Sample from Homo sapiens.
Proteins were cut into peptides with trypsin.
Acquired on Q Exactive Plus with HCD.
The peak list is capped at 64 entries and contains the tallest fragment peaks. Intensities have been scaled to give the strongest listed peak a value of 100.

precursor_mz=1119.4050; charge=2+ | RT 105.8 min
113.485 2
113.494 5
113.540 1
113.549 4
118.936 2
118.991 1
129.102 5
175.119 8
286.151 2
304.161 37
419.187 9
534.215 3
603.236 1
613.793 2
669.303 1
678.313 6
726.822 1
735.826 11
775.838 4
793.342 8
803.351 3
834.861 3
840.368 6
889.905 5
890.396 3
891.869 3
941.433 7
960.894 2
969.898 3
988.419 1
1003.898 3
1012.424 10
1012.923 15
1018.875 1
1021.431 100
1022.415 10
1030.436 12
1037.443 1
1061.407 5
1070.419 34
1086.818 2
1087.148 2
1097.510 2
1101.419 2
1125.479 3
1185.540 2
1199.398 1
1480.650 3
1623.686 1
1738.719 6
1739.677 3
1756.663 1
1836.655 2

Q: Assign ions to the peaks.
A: 175.12 = y1+, 304.16 = y2+, 419.19 = y3+, 534.22 = y4+, 1199.40 = b9+, 286.15 = y2-H2O+, 603.24 = y5-H3PO4+, 941.43 = y8-H3PO4+, 613.79 = y10-H3PO4++, 678.31 = y11-H3PO4++, 735.83 = y12-H3PO4++, 793.34 = y13-H3PO4++, 1101.42 = b9-H3PO4+, 1070.42 = precursor-H3PO4++

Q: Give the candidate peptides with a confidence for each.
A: MQNT[Phospho]DDEERPQLS[Phospho]DDER
Confidence in the match: 99%

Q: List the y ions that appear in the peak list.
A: y1, y2, y3 and y4.

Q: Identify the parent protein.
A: RNA polymerase-associated protein LEO1 (LEO1, Q8WVC0), residues 185 to 201.